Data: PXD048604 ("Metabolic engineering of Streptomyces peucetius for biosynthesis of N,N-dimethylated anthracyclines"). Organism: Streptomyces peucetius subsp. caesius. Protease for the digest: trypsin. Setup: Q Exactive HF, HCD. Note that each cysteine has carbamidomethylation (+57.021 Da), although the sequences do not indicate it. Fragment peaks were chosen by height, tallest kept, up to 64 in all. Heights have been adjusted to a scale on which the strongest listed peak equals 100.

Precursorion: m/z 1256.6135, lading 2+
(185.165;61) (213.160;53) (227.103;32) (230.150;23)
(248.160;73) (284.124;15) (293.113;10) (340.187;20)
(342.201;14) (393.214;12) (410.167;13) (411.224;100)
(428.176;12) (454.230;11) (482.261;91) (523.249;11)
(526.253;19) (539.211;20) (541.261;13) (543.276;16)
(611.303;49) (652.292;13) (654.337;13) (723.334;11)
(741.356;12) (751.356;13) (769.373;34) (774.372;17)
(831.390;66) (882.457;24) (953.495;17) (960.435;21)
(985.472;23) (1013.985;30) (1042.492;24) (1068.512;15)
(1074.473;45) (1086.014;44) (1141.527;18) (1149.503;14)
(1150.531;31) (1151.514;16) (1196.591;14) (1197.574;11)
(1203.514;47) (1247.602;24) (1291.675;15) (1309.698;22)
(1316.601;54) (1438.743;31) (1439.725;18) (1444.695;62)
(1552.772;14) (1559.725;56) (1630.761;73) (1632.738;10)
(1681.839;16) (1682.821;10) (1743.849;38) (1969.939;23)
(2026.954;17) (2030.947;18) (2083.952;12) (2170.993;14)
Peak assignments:
248.160: y2 +TK
411.224: y3 +Y
482.261: y4 +A
611.303: y5 +E
774.372: y6 +Y
831.390: y7 +G
960.435: y8 +E
1074.473: y9 +N
1203.514: y10 +E
1316.601: y11 +L
1444.695: y12 +K
1559.725: y13 +D
1630.761: y14 +A
1743.849: y15 +L
1969.939: y17 +PE
985.472: y17(2+)
2026.954: y18 +G
1013.985: y18(2+)
1042.492: y19(2+) +G
2170.993: y20 +S
1086.014: y20(2+)
1150.531: y21(2+) +E
213.160: b2 +IV
342.201: b3 +E
543.276: b6 +SGG
769.373: b8 +PE
882.457: b9 +L
953.495: b10 +A
1068.512: b11 +D
1309.698: b13 +KL
1438.743: b14 +E
1552.772: b15 +N
1681.839: b16 +E
2030.947: b19 +GYE
230.150: y2-H2O
393.214: y3-H2O
1141.527: y21-H2O(2+)
751.356: b8-H2O
185.165: a2
1247.602: parent-H2O(2+)
227.103: PE internal
284.124: GPE internal
293.113: YE internal
340.187: PEL internal
526.253: PELAD internal
Candidates, best first: {"IVESGGPELADKLENEGYEAYTK": "very high"}
Modifications: none | Formula: C110H170N26O41 | Error: +4.3 ppm | Intensity explained: 86% | Bonds covered: 19 of 22 | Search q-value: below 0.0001 | Measured neutral mass: 2511.212 Da